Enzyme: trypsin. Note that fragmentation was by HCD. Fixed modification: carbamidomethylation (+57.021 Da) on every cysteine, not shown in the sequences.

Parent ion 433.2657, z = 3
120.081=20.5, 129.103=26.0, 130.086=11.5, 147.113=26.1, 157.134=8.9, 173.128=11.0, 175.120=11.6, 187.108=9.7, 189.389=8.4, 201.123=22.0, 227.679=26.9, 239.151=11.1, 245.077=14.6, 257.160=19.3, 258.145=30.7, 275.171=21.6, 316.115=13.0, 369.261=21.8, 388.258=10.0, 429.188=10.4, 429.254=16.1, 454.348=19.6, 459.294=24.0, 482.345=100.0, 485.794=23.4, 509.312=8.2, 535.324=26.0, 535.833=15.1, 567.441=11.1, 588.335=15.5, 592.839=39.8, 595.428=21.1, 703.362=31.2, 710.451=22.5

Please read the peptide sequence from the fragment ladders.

The neutral mass of the precursor (m/z 433.2657, 3+) is 1296.775 Da.

Reading the y ions from the C-terminus, with water plus a proton (19.018) as the start:
y1 147.113: +128.095 = K
y2 275.171: +128.058 = Q
y3 388.258: +113.087 = L/I
y4 459.294: +71.036 = A
y5 588.335: +129.041 = E
y6 703.362: +115.027 = D
Difference between MH+ and the last y ion: 594.42 = a gap, left open

b series, N-terminal residue first, counted from a proton (1.007):
b 369.261: +368.254 = a gap, left open
b 482.345: +113.084 = L/I
b 595.428: +113.083 = L/I
b 710.451: +115.023 = D

From these steps alone: {368.254}LLDEALQK. Read L as L or I.

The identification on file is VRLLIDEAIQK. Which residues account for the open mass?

VRL accounts for the 368.254 gap (calc. 368.254).
Total: 1296.777 Da calculated, 1296.775 Da from the precursor.

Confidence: confident, 99%
Marked peaks: 147.11 -> y1, 275.17 -> y2, 388.26 -> y3, 459.29 -> y4, 588.34 -> y5, 703.36 -> y6, 369.26 -> b3, 482.35 -> b4, 595.43 -> b5, 710.45 -> b6, 129.10 -> y1-H2O, 130.09 -> y1-NH3, 257.16 -> y2-H2O, 258.15 -> y2-NH3, 239.15 -> b2-NH3, 120.08 -> b2-NH3 2+, 454.35 -> a4, 245.08 -> internal DE, 316.12 -> internal DEA